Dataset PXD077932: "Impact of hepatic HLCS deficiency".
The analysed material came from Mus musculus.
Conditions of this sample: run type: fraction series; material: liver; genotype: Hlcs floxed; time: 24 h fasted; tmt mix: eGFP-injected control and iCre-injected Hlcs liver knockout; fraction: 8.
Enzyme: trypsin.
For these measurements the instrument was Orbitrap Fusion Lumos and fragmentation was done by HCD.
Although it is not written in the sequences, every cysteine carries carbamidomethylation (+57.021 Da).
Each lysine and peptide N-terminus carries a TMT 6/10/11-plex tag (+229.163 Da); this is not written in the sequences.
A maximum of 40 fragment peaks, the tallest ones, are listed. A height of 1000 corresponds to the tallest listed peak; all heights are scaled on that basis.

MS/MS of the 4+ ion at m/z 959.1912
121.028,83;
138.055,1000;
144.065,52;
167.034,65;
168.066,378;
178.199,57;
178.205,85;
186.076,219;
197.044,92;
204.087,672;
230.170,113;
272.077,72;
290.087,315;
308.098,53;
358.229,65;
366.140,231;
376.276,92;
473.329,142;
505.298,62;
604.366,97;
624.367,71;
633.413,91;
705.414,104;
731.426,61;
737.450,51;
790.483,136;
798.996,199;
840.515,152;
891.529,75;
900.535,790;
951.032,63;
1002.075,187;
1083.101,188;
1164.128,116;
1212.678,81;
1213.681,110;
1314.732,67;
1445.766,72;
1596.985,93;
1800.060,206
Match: GVTHLN(HexNAc4Hex5NeuGc2)ISGLK
Confidence: probable, 90%
Theoretical neutral mass: 3832.7387 Da; Mass error: -0.8 ppm; Matched intensity: 75%; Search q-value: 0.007; Protein match: Prolow-density lipoprotein receptor-related protein 1 (Lrp1, Q91ZX7); Position in protein: 3949-3959; Organism: Mus musculus
Peak annotations: {"y1": 376.276, "y4": 633.413, "b4": 624.367, "b5": 737.450, "HexNAc fragment oxonium": 138.055, "HexNAc fragment oxonium": 144.065, "HexNAc-2H2O oxonium": 168.066, "HexNAc-H2O oxonium": 186.076, "HexNAc oxonium": 204.087, "NeuGc-H2O oxonium": 290.087, "NeuGc oxonium": 308.098, "HexHexNAc oxonium": 366.140, "Y0++": 798.996, "Y1++": 900.535, "Y2++": 1002.075, "Y3++": 1083.101, "Y4++": 1164.128, "Y0": 1596.985, "Y1": 1800.060, "intact tag": 230.170}